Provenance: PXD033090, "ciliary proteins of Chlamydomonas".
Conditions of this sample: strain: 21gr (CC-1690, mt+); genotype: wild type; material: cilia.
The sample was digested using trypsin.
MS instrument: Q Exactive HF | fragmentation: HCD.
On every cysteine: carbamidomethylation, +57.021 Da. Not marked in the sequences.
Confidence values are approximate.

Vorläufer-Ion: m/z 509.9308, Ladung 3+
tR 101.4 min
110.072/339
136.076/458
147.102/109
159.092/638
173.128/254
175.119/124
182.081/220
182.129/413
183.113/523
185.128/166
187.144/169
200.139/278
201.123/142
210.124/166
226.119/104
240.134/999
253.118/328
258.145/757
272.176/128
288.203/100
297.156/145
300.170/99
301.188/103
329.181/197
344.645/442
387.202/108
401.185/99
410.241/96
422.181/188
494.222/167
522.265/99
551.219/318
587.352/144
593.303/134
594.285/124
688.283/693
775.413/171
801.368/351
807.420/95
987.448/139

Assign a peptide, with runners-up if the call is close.
QVLSLWLHECSR (firm, 99%)

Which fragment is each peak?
[(110.072, "immonium H"), (159.092, "immonium W"), (173.128, "int(LS-CO)"), (175.119, "y1"), (183.113, "int(LS-H2O)"), (200.139, "a2"), (201.123, "int(LS)"), (210.124, "b2-H2O"), (272.176, "int(LW-CO)"), (300.170, "int(LW)"), (344.645, "y5 2+"), (387.202, "int(SLW)"), (401.185, "y6 2+"), (410.241, "b4-H2O"), (422.181, "y3"), (494.222, "y7 2+"), (551.219, "y4"), (594.285, "y9 2+"), (688.283, "y5"), (801.368, "y6"), (987.448, "y7")]

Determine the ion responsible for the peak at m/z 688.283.
m/z 688.283: y5, the last 5 residues (HECSR), charge 1+.

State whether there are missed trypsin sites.
No.

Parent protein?
Uncharacterized protein (CHLRE_09g392282v5, A0A2K3DE97), residues 2348 to 2359.

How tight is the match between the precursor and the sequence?
The calculated value is m/z 509.9294, and the resulting error is +2.7 ppm.